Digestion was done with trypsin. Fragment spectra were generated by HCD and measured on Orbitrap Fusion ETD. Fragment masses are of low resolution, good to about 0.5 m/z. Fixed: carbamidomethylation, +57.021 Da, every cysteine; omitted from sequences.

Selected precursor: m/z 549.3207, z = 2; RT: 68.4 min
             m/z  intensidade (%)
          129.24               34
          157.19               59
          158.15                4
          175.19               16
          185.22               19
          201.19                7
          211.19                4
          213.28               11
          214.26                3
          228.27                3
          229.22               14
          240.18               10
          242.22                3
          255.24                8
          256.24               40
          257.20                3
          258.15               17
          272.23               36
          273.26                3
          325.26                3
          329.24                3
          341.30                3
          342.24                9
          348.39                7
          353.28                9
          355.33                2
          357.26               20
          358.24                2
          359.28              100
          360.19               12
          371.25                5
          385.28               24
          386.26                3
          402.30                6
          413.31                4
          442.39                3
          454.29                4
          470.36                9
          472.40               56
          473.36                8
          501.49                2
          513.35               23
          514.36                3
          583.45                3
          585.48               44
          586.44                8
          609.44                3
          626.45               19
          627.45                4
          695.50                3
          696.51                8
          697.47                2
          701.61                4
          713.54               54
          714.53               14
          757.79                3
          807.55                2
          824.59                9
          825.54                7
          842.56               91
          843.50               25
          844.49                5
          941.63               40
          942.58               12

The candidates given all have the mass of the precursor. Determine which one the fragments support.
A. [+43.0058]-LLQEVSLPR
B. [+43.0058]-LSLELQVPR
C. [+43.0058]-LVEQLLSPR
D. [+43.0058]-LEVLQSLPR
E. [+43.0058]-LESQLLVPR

[+43.0058]-LVEQLLSPR (C).

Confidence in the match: 0.90
Peak annotations:
359.28 y(3)
842.56 y(7)
157.19 b(1)
472.40 y(4)
713.54 y(6)
585.48 y(5)
941.63 y(8)
256.24 b(2)
272.23 y(2)
129.24 a(1)
843.50 y(7) isotope
385.28 b(3)
513.35 b(4)
357.26 a(3)
626.45 b(5)
175.19 y(1)
714.53 y(6) isotope
942.58 y(8) isotope
360.19 y(3) isotope
342.24 y(3)-NH3
824.59 y(7)-H2O
255.24 y(2)-NH3
696.51 y(6)-NH3
586.44 y(5) isotope
473.36 y(4) isotope
627.45 b(5) isotope
454.29 y(4)-H2O
609.44 b(5)-NH3
514.36 b(4) isotope
695.50 y(6)-H2O
341.30 y(3)-H2O
386.26 b(3) isotope
228.27 a(2)
697.47 y(6)-NH3 isotope